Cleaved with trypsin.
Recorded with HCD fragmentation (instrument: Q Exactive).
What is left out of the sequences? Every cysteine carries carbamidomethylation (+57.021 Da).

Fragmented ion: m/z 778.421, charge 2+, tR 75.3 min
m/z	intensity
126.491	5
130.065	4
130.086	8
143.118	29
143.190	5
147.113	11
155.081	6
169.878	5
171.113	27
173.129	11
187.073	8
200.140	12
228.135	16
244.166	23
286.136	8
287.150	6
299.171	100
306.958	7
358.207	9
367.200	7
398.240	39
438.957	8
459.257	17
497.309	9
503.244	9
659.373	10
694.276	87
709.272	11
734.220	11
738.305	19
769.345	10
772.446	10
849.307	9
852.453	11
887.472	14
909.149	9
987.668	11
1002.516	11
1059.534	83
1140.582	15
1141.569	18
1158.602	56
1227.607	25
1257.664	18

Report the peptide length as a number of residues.
A total of 15 residues.

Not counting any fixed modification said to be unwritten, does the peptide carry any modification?
No, none to report.

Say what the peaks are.
y(1) 147.113
y(2) 244.166
y(3) 358.207
y(4) 459.257
y(6) 659.373
y(9) 1002.516
y(10) 1059.534
y(11) 1158.602
y(12) 1257.664
b(2) 171.113
b(3) 299.171
b(4) 398.240
b(5) 497.309
y(1)-NH3 130.086
y(11)-H2O 1140.582
y(11)-NH3 1141.569
a(2) 143.118
int. QV-CO 200.140
int. QV 228.135

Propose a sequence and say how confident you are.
{"GIQVVGDDLTVTNPK": "high, 99%"}